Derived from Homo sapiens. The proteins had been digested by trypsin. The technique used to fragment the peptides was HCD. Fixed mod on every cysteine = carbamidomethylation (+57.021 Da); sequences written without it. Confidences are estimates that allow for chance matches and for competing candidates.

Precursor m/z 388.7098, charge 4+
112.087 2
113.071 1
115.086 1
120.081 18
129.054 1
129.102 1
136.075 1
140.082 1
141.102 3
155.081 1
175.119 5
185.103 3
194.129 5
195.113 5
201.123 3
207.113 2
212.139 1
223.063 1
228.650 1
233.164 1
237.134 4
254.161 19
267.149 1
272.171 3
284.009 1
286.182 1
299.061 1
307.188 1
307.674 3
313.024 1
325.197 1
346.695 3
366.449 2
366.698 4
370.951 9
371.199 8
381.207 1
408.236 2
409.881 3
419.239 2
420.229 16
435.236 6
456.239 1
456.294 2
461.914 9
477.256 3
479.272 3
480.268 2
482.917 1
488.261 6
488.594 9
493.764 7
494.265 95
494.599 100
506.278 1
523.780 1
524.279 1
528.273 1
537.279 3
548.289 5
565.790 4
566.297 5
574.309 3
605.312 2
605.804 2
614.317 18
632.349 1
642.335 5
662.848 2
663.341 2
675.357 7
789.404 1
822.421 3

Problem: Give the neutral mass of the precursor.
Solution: 1550.810 Da. Working: subtract the proton mass 1.00728 from the m/z, then multiply by 4.

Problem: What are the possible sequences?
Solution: {"APRPGSFFTRYPR": 0.99}

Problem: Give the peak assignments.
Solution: 112.09 imm. R-NH3 | 120.08 imm. F | 136.08 imm. Y | 141.10 a2 | 155.08 PG internal | 175.12 y1 | 254.16 y2-H2O | 272.17 y2 | 307.19 b3-H2O | 325.20 b3 | 346.70 y5 2+ | 370.95 y12 4+ | 371.20 y12 4+ M+1 | 408.24 PRPG internal | 409.88 y10 3+ | 420.23 y6 2+ | 435.24 y3 | 461.91 y11 3+ | 479.27 b5 | 493.76 y7 2+ | 494.27 y12 3+ | 494.60 y12 3+ M+1 | 528.27 y8-H2O 2+ | 537.28 y8 2+ | 548.29 b6-H2O | 565.79 y9 2+ | 566.30 y9 2+ M+1 | 574.31 y4-NH3 | 605.31 y10-H2O 2+ | 605.80 y10-NH3 2+ | 614.32 y10 2+ | 642.34 PRPGSF internal | 675.36 y5-NH3 | 822.42 y6-NH3